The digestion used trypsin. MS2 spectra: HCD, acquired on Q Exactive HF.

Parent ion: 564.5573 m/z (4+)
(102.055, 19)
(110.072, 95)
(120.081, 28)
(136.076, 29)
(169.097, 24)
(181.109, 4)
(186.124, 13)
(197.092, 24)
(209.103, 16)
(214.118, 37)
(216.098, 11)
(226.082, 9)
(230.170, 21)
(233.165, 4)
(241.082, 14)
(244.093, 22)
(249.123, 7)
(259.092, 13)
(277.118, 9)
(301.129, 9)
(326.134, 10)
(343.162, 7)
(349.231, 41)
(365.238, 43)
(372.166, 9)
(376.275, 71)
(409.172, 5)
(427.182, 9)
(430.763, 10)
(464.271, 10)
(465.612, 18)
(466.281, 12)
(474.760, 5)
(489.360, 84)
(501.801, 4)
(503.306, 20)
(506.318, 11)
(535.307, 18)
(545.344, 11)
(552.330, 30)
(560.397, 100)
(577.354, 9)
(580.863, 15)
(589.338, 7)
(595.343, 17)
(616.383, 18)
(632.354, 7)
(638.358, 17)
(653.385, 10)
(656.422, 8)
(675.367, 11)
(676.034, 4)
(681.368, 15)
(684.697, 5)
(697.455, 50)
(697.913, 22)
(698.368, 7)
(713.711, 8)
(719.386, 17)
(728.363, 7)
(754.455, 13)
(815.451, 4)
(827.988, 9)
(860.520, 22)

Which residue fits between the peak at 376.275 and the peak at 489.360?
The residue mass of leucine or isoleucine (L/I) is 113.084, which matches the gap of 113.085.

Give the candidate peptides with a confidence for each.
[+229.1629]-VNEEEFLYAAYHAIK[+229.1629]
Match probability: 0.99

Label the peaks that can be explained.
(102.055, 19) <E immonium>
(110.072, 95) <H immonium>
(120.081, 28) <F immonium>
(136.076, 29) <Y immonium>
(169.097, 24) <?>
(181.109, 4) <internal HA-CO>
(186.124, 13) <?>
(197.092, 24) <?>
(209.103, 16) <internal HA>
(214.118, 37) <?>
(216.098, 11) <internal NE-CO>
(226.082, 9) <internal NE-H2O>
(230.170, 21) <whole tag>
(233.165, 4) <?>
(241.082, 14) <internal EE-H2O>
(244.093, 22) <internal NE>
(249.123, 7) <internal EF-CO>
(259.092, 13) <internal EE>
(277.118, 9) <internal EF>
(301.129, 9) <internal YH>
(326.134, 10) <?>
(343.162, 7) <?>
(349.231, 41) <y4 2+>
(365.238, 43) <?>
(372.166, 9) <internal AYH>
(376.275, 71) <y1>
(409.172, 5) <?>
(427.182, 9) <?>
(430.763, 10) <y5 2+>
(464.271, 10) <?>
(465.612, 18) <?>
(466.281, 12) <y6 2+>
(474.760, 5) <?>
(489.360, 84) <y2>
(501.801, 4) <y7 2+>
(503.306, 20) <?>
(506.318, 11) <?>
(535.307, 18) <?>
(545.344, 11) <?>
(552.330, 30) <?>
(560.397, 100) <y3>
(577.354, 9) <?>
(580.863, 15) <?>
(589.338, 7) <?>
(595.343, 17) <?>
(616.383, 18) <?>
(632.354, 7) <?>
(638.358, 17) <?>
(653.385, 10) <?>
(656.422, 8) <?>
(675.367, 11) <?>
(676.034, 4) <?>
(681.368, 15) <?>
(684.697, 5) <?>
(697.455, 50) <y4>
(697.913, 22) <?>
(698.368, 7) <?>
(713.711, 8) <?>
(719.386, 17) <?>
(728.363, 7) <?>
(754.455, 13) <?>
(815.451, 4) <?>
(827.988, 9) <?>
(860.520, 22) <y5>

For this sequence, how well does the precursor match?
Against the calculated m/z of 564.5583, the error is -1.7 ppm.